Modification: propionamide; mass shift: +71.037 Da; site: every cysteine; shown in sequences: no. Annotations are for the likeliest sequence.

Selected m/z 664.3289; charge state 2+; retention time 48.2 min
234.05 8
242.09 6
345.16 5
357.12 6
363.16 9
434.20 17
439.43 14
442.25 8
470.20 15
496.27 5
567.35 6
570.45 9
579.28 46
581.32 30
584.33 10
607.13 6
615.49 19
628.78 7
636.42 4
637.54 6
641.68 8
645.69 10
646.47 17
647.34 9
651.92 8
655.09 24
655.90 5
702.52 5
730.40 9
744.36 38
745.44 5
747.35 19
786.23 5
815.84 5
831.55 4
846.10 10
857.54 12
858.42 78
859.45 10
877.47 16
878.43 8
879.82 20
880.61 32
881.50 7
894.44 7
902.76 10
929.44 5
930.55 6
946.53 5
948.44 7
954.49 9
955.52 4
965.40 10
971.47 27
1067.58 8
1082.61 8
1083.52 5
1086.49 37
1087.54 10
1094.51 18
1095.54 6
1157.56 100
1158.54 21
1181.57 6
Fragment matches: 234.05 -> y(2) +SK; 363.16 -> y(3) +E; 434.20 -> y(4) +A; 581.32 -> y(5) +F; 744.36 -> y(6) +Y; 858.42 -> y(7) +N; 971.47 -> y(8) +L; 1086.49 -> y(9) +D; 1157.56 -> y(10) +A; 579.28 -> y(10)^2; 628.78 -> y(11)^2 +V; 242.09 -> b(3) +AVA; 357.12 -> b(4) +D; 470.20 -> b(5) +L; 584.33 -> b(6) +N; 747.35 -> b(7) +Y; 894.44 -> b(8) +F; 965.40 -> b(9) +A; 1094.51 -> b(10) +E; 1181.57 -> b(11) +S; 345.16 -> y(3)-H2O; 954.49 -> y(8)-NH3; 570.45 -> y(10)-H2O^2; 567.35 -> b(6)-NH3; 730.40 -> b(7)-NH3; 877.47 -> b(8)-NH3; 948.44 -> b(9)-NH3; 442.25 -> a(5); 745.44 -> y(6)+i; 859.45 -> y(7)+i; 878.43 -> b(8)-NH3+i; 955.52 -> y(8)-NH3+i; 1087.54 -> y(9)+i; 1095.54 -> b(10)+i; 1158.54 -> y(10)+i
Top candidate: AVADLNYFAESK
Match confidence: 99%
Formula: C60H90N14O20 | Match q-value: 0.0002 | Stretches of unproven order: none

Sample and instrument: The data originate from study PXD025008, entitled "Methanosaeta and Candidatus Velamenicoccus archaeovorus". Sample conditions: run type: fraction series; organism: Methanosaeta and Candidatus Velamenicoccus archaeovorus (enrichment culture); material: cells; medium: methanogenic medium with limonene as carbon source; extract: 10 000 S pellet (10kS cells); fraction: gel slice 02. Digested with trypsin. Acquisition details: instrument LTQ Orbitrap Velos, fragmentation CID. Fragment tolerance: 0.5 m/z.